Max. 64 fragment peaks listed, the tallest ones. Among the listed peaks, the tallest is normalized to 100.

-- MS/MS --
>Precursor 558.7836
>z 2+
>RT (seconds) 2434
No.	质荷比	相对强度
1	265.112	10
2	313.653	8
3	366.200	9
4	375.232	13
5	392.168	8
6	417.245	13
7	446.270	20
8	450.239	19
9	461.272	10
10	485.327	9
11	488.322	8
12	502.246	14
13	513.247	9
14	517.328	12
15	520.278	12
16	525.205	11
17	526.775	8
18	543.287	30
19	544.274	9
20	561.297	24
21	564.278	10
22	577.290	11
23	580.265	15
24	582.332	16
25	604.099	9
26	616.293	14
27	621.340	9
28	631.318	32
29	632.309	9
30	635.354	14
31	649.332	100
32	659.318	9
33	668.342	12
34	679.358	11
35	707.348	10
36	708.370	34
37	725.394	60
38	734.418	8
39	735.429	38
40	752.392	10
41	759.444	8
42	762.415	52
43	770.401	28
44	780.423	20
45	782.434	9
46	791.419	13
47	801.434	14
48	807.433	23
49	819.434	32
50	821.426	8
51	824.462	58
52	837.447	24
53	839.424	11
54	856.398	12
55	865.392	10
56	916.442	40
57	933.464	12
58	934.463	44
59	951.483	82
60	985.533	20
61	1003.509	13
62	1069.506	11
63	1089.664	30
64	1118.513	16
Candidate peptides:
1) EYVKFIGNF | 0.99
Modifications: none
Elemental formula: C55H77N11O14
Theoretical neutral mass: 1115.5651 Da
Error: -11.2 ppm
Intensity explained: 50%
Cleavages seen: 7 of 8
Protein match: Circadian locomoter output cycles protein kaput (CLOCK, O15516)
Residues: 211-219
Organism: Homo sapiens
Stretches of unproven order: E1-Y2
Peak assignments:
265.112  a_2
375.232  int. VKF
446.270  int. KFIG
450.239  y_4
488.322  int. VKFI
520.278  b_4
580.265  y_5-NH3
649.332  b_5-H2O
708.370  y_6-NH3
725.394  y_6
762.415  b_6-H2O
780.423  b_6
807.433  y_7-NH3
819.434  b_7-H2O
824.462  y_7
837.447  b_7
933.464  b_8-H2O
934.463  b_8-NH3
951.483  b_8

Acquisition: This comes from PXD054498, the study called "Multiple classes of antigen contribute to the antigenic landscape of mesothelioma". Biological source: Homo sapiens. The study maps the HLA class I immunopeptidome of mesothelioma to find candidate vaccine antigens such as cancer-testis antigens, endogenous retrovirus peptides and modified peptides. This deposit holds four pleural effusion cell samples, one per patient with epithelioid mesothelioma, each analysed once; there is no control group. The sample: material: pleural effusion cells; clinical group: epithelioid malignant pleural mesothelioma; extract: HLA class I peptides (W6/32 immunoprecipitation). No protease digestion was performed before the peptides were measured. Spectra were acquired on Bruker Daltonics timsTOF series.